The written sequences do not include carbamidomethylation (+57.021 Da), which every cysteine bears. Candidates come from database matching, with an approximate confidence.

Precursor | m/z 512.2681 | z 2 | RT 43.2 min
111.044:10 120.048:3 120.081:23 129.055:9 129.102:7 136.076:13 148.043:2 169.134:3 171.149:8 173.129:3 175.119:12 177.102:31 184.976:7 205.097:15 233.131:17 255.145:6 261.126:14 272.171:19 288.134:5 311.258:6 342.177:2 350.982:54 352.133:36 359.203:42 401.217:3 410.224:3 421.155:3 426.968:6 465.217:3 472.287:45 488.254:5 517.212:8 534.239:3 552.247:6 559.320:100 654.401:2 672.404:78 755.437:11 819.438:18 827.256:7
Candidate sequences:
  GFM[+15.9949]LSISPR | 99%
Elemental formula: C45H74N12O13S | Backbone bonds with an ion: 7 of 8 | Protein match: Antigen peptide transporter 2 (TAP2, Q03519) | Position in protein: 283-291 | Taxon: Homo sapiens | Order not fixed by the main ion series: G1-F2
Marked peaks: 120.081 [imm(F)], 175.119 [y1], 177.102 [a2], 205.097 [b2], 233.131 [int M[+15.9949]L-CO], 255.145 [y2-NH3], 261.126 [int M[+15.9949]L], 272.171 [y2], 288.134 [b3-CH4SO], 342.177 [y3-NH3], 352.133 [b3], 359.203 [y3], 401.217 [y7-H2O++], 410.224 [y7++], 465.217 [b4], 472.287 [y4], 534.239 [b5-H2O], 552.247 [b5], 559.320 [y5], 672.404 [y6], 755.437 [y7-CH4SO], 819.438 [y7]

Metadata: The specimen is from Homo sapiens. The technique used to fragment the peptides was HCD.